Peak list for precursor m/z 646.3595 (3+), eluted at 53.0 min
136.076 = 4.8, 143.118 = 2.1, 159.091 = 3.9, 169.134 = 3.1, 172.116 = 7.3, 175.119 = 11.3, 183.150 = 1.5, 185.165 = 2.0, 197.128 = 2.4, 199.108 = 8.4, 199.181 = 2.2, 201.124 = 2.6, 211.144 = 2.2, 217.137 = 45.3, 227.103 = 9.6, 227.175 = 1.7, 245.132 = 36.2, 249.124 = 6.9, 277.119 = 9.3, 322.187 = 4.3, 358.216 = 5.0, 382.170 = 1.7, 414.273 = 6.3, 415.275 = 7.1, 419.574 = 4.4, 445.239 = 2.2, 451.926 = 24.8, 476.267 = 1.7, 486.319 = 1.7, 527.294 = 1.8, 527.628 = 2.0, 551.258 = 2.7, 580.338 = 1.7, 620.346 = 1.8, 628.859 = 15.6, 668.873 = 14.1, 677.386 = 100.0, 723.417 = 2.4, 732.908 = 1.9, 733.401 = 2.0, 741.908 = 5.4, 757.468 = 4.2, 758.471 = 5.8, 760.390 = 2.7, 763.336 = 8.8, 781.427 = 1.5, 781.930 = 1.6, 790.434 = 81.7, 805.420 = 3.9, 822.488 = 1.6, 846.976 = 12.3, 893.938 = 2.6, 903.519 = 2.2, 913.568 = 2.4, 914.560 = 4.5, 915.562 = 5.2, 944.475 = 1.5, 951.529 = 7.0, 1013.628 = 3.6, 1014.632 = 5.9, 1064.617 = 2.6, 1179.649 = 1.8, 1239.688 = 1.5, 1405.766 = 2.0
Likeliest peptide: MLLPEPPVVRPGVFTER
Certainty: confident, 99%
Close rivals: none found
Modified residues: none | Molecular formula: C89H145N23O23S | Error: -1.9 ppm | Matched intensity: 72% | Cleavages seen: 9 of 16 | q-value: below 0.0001 | Protein: Probable allantoicase (alc, Q0RQQ6) | Residues: 49-65 | Order taken from the database: V8-R10, P11-E16
Identified fragments:
y(1): 175.119
y(7): 805.420
y(10)(2+): 580.338
y(11)(2+): 628.859
y(12)(2+): 677.386
y(13)(2+): 741.908
y(14)(2+): 790.434
y(14)(3+): 527.294
y(15)(2+): 846.976
y(16)(2+): 903.519
b(2): 245.132
b(3): 358.216
y(11)-NH3: 1239.688
y(11)-NH3(2+): 620.346
y(12)-NH3(2+): 668.873
y(13)-H2O(2+): 732.908
y(13)-NH3(2+): 733.401
y(14)-H2O(2+): 781.427
a(2): 217.137
internal PV-CO: 169.134
internal LP-CO: 183.150
internal PV: 197.128
internal PE-CO: 199.108
internal LL-CO: 199.181
internal LP: 211.144
internal PE: 227.103
internal LL: 227.175
internal FT: 249.124
y(14)(3+) isotope: 527.628
y(14)-H2O(2+) isotope: 781.930
Probably mixed in: VRGLEPAVELLPDGGDFR, charge 3, m/z 647.35; its peaks: y(2) 322.187, y(5) 551.258, b(7) 723.417, y(7) 763.336, b(8) 822.488, b(9) 951.529, b(10) 1064.617

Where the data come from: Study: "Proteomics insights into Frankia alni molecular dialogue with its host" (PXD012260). The analysed material came from Frankia alni ACN14a. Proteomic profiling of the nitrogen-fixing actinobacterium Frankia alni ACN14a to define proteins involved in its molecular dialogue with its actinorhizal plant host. Sample conditions: strain: ACN14a. Digestion of the proteins employed trypsin. Instrument: Q Exactive.